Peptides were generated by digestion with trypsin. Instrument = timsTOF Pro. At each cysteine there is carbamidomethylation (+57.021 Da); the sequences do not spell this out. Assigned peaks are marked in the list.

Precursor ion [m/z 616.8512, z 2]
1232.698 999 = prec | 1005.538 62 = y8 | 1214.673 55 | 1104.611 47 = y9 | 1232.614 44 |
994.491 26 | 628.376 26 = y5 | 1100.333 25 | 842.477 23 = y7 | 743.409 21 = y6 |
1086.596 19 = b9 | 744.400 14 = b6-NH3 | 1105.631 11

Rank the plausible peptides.
1. KVYVDRPVEK | 0.99